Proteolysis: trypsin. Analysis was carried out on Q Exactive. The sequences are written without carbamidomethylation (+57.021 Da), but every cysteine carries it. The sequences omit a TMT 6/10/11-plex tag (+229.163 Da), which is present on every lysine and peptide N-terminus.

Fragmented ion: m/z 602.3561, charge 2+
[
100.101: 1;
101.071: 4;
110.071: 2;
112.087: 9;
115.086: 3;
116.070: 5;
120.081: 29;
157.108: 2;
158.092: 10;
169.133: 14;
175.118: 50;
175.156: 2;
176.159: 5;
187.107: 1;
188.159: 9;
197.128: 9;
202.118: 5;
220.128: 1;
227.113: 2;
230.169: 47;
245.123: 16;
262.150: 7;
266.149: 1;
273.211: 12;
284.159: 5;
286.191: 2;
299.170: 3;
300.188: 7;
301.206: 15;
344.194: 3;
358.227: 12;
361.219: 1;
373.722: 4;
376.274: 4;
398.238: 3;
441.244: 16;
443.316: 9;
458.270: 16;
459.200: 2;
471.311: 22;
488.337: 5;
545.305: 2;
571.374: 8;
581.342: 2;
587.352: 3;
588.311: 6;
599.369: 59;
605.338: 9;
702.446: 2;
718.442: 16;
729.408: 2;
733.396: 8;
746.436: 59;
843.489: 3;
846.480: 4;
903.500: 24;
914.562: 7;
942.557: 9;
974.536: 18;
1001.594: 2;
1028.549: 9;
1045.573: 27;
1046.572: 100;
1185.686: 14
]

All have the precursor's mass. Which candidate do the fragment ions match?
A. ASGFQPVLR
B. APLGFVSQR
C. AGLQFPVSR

It's C: AGLQFPVSR. Compare the matched b and y ions: 3 for A, 3 for B and 15 for C.

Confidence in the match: confident
Ions assigned: Imm-Q 101.071 | Imm-R-NH3 112.087 | Imm-F 120.081 | y1-H2O 157.108 | y1-NH3 158.092 | int PV-CO 169.133 | y1 175.118 | int VS 187.107 | int PV 197.128 | intact tag 230.169 | y2-NH3 245.123 | y2 262.150 | int PVS-H2O 266.149 | a1 273.211 | int PVS 284.159 | int GLQ 299.170 | b1 301.206 | y3-NH3 344.194 | b2 358.227 | y3 361.219 | y4-NH3 441.244 | a3 443.316 | y4 458.270 | b3 471.311 | a4 571.374 | y5-NH3 588.311 | b4 599.369 | y5 605.338 | a5 718.442 | b5-NH3 729.408 | y6 733.396 | b5 746.436 | b6 843.489 | y7 846.480 | y8 903.500 | a7 914.562 | b7 942.557